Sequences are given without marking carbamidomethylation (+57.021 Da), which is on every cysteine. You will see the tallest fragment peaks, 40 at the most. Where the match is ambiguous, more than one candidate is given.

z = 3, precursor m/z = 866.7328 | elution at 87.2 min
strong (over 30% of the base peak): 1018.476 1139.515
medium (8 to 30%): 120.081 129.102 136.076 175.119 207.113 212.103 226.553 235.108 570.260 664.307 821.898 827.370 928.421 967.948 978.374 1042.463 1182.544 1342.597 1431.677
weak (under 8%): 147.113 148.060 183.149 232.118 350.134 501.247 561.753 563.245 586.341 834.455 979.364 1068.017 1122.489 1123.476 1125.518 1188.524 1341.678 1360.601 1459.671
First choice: SFDNVTYEPIATVPNTYYYYR with a sodium ion in place of a proton (+21.982 Da) (unlocalised), 90%
From protein: Uncharacterized protein (Ferpe_1343, H9UD27) | Location: 585-605 | Taxon: Fervidobacterium pennivorans | Precursor neutral mass: 2597.177 Da
Annotated peaks: 1139.515 -> y8; 1018.476 -> y16^2+; 207.113 -> a2; 120.081 -> imm(F); 978.374 -> b8; 1342.597 -> b12-H2O; 1042.463 -> y7; 928.421 -> y6; 136.076 -> imm(Y); 664.307 -> y4; 967.948 -> y15^2+; 570.260 -> y8^2+; 212.103 -> internal PN; 175.119 -> y1; 1182.544 -> y19^2+; 235.108 -> b2; 1431.677 -> a13; 1360.601 -> b12; 561.753 -> y8-NH3^2+; 1122.489 -> y8-NH3; 350.134 -> b3; 1188.524 -> b10; 1068.017 -> y17^2+; 563.245 -> b5; 1459.671 -> b13; 501.247 -> y3

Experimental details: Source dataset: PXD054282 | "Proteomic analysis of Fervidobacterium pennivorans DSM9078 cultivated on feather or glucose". The origin of the sample is Fervidobacterium pennivorans DSM 9078. Sample details: strain: DSM 9078; genome: CP003260. The digesting enzyme was trypsin. Instrument for these spectra: Orbitrap Exploris 480.